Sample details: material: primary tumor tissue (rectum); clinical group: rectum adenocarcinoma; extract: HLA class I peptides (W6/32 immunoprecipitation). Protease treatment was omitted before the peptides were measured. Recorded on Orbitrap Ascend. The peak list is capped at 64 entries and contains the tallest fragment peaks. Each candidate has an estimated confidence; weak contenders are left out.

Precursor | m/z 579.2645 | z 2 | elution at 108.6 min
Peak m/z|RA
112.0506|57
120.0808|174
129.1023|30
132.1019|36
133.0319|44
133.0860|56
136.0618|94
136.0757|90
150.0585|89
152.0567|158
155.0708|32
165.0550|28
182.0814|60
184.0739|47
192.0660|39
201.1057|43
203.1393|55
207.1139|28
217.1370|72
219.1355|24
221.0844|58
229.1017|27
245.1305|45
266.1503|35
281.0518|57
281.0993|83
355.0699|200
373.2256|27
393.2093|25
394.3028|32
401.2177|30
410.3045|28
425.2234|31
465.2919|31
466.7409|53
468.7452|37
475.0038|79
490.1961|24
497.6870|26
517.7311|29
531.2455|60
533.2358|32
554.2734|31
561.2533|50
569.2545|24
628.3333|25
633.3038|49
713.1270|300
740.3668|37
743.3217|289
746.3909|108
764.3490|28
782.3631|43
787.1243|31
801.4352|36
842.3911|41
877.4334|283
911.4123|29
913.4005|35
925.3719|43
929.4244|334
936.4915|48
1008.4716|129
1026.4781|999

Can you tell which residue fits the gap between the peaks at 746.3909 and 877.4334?
They sit 131.0425 apart, and that matches methionine (M) (residue mass 131.0405).

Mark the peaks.
  150.0585 y1 +M
  281.0993 y2 +M
  782.3631 y6
  929.4244 y7 +F
  1026.4781 y8 +P
  229.1017 b2 +MP
  633.3038 b5 +FKE
  746.3909 b6 +L
  877.4334 b7 +M
  1008.4716 b8 +M
  764.3490 y6-18
  911.4123 y7-18
  201.1057 a2
  245.1305 int PF
  373.2256 int PFK
  120.0808 F immonium

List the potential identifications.
MPFKELMMM
Chance of being right: 0.99
Runners-up: none

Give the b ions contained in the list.
b2, b5, b6, b7 and b8.